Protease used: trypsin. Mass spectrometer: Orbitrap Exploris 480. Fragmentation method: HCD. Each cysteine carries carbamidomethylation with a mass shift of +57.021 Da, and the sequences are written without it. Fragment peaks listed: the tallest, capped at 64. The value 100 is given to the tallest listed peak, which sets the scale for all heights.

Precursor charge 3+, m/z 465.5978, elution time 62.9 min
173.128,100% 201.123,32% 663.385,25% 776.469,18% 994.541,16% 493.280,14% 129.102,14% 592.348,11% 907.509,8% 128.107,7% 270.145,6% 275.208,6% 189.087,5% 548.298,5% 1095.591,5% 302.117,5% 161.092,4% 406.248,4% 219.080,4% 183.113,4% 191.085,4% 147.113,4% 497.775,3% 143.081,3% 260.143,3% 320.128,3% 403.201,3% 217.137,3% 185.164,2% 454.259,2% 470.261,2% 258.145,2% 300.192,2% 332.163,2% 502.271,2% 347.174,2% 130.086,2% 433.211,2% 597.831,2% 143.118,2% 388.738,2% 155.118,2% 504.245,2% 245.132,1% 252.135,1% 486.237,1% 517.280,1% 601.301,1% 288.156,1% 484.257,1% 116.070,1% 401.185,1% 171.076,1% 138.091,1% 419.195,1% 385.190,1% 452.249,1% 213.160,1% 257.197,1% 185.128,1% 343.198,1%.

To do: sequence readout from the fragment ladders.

The precursor ion (m/z 465.5978, charge 3+) has a neutral mass of 1393.772 Da.

The y series is read from the C-terminus and starts from water plus a proton (19.018):
y1 147.113: +128.095 = K
y2 275.208: +128.095 = K
y3 406.248: +131.040 = M
y4 493.280: +87.032 = S
y5 592.348: +99.068 = V
y6 663.385: +71.037 = A
y7 776.469: +113.084 = L/I
y8 907.509: +131.040 = M
y9 994.541: +87.032 = S
y10 1095.591: +101.050 = T
MH+ minus the last y ion: 299.19 = a gap, not read here

b fragments, read from the N-terminus, starting with one proton (1.007):
b2 201.123: +200.116 = a gap, perhaps L/I + S, or T + V
b3 300.192: +99.069 = V

Partial sequence: <gap 200.116>VTSMLAVSMKK. L is written for L/I.

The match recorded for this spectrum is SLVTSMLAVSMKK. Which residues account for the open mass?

200.116 Da is SL, whose residues add up to 200.116.
Peptide mass: 1393.767 Da (calculated).

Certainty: 0.98
Annotated peaks: 129.102 (y1-H2O) | 130.086 (y1-NH3) | 147.113 (y1) | 161.092 (internal TS-CO) | 171.076 (internal TS-H2O) | 173.128 (a2) | 183.113 (b2-H2O) | 185.128 (internal LA) | 185.164 (internal LV-CO) | 189.087 (internal TS) | 191.085 (internal SM-CO) | 201.123 (b2) | 213.160 (internal LV) | 217.137 (internal ML-CO) | 219.080 (internal SM) | 245.132 (internal ML) | 257.197 (y2-H2O) | 258.145 (internal AVS) | 260.143 (internal MK) | 270.145 (internal VTS-H2O) | 275.208 (y2) | 288.156 (internal VTS) | 300.192 (b3) | 302.117 (internal TSM-H2O) | 320.128 (internal TSM) | 332.163 (internal SML) | 347.174 (internal SMK) | 388.738 (y7^2+) | 403.201 (internal SMLA) | 406.248 (y3) | 419.195 (internal VTSM) | 433.211 (internal TSML) | 454.259 (y8^2+) | 470.261 (b5-H2O) | 493.280 (y4) | 497.775 (y9^2+) | 548.298 (y10^2+) | 592.348 (y5) | 597.831 (y11^2+) | 601.301 (b6-H2O) | 663.385 (y6) | 776.469 (y7) | 907.509 (y8) | 994.541 (y9) | 1095.591 (y10)